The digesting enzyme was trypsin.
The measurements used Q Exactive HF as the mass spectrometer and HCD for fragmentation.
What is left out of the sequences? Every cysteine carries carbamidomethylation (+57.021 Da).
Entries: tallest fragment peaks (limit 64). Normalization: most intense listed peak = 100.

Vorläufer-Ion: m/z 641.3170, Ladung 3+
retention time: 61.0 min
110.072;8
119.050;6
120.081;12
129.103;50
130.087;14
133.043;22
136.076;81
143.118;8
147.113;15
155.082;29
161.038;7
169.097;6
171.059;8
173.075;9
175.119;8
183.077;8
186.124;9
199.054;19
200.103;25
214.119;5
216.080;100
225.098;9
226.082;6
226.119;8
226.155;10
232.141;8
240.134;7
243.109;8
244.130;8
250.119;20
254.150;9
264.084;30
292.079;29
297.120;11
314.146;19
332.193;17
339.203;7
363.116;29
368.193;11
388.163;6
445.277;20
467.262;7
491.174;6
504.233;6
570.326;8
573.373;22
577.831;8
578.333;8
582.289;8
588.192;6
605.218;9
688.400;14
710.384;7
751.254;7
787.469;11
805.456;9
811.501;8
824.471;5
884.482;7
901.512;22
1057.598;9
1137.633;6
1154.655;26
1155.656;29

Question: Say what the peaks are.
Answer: 136.076 = immonium Y, 129.103 = y1-H2O, 264.084 = a2, 155.082 = internal-PG, 292.079 = b2, 1155.656 = y11 M+1, 363.116 = b3, 1154.655 = y11, 200.103 = internal-AQ, 901.512 = y8, 133.043 = a1, 573.373 = y5, 445.277 = y4, 314.146 = internal-AQN, 332.193 = y3, 147.113 = y1, 688.400 = y6, 130.087 = y1-NH3, 368.193 = internal-PGVN, 787.469 = y7, 186.124 = internal-VN-CO, 1057.598 = y10, 254.150 = internal-PGV, 605.218 = b5, 582.289 = internal-PGVNVD, 244.130 = internal-DK, 243.109 = internal-QN, 578.333 = y11^2 M+1, 577.831 = y11^2, 751.254 = b6-NH3, 467.262 = internal-PGVNV, 884.482 = y8-NH3, 491.174 = b4, 588.192 = b5-NH3, 1137.633 = y11-NH3, 214.119 = internal-VN

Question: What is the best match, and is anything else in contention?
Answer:
1. CMAQNYPGVNVDKLGQK: 0.99